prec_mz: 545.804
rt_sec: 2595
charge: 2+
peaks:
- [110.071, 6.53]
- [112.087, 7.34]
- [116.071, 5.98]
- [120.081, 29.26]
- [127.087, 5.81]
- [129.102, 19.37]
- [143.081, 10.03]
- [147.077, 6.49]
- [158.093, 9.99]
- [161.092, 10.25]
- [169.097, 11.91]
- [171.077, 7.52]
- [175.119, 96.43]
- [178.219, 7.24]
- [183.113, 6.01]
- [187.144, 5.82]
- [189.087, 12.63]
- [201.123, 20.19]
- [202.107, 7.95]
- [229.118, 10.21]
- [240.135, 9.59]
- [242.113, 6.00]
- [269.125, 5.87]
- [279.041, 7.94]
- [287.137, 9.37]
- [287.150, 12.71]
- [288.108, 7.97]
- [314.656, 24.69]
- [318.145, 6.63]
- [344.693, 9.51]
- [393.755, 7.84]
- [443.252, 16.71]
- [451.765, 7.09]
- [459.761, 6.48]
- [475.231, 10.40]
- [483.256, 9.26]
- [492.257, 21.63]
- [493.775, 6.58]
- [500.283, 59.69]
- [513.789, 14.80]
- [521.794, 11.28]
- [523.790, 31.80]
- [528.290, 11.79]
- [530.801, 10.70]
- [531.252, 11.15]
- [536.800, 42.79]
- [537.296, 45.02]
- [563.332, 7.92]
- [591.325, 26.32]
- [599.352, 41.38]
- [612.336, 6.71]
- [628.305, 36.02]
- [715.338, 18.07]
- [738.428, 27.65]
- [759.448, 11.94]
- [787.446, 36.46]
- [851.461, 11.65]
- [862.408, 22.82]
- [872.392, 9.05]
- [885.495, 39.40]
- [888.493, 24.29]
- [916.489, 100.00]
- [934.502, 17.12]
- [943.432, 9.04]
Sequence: STFRVPVER (almost certain)
Modified residues: none
Chemical formula: C48H79N15O14
Share of listed intensity explained: 65%
Protein match: Ceruloplasmin (CP, P00450)
Residues: 790-798
Protein's organism: Homo sapiens
Observed mass: 1089.593 Da
Stretches of unproven order: S1-T2, F3-R4
Interpreted peaks:
R-NH3 immonium 112.087
F immonium 120.081
y(1)-NH3 158.093
a(2) 161.092
b(2)-H2O 171.077
y(1) 175.119
b(2) 189.087
int. VE-CO 201.123
int. VE 229.118
y(2)-NH3 287.137
b(3)-H2O 318.145
b(6)^2+ 344.693
y(7)-NH3^2+ 443.252
y(7)^2+ 451.765
b(4)-NH3 475.231
y(4)-NH3 483.256
b(4) 492.257
y(8)-NH3^2+ 493.775
y(4) 500.283
parent-H2O^2+ 536.800
parent-NH3^2+ 537.296
a(5) 563.332
b(5) 591.325
y(5) 599.352
y(6)-NH3 738.428
a(7) 759.448
b(7) 787.446
y(7)-NH3 885.495
a(8) 888.493
b(8) 916.489

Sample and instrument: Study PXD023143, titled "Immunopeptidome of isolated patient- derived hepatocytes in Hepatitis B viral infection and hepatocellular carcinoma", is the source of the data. Derived from Homo sapiens. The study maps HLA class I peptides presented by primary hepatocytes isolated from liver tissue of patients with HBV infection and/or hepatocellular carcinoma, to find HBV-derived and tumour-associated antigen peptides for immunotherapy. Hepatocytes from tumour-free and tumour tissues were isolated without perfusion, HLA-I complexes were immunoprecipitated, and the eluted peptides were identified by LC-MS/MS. Sample conditions: extract: HLA-I bound peptides (immunoprecipitation). Protease: none. Spectra were acquired by HCD fragmentation; the instrument was Orbitrap Fusion Lumos.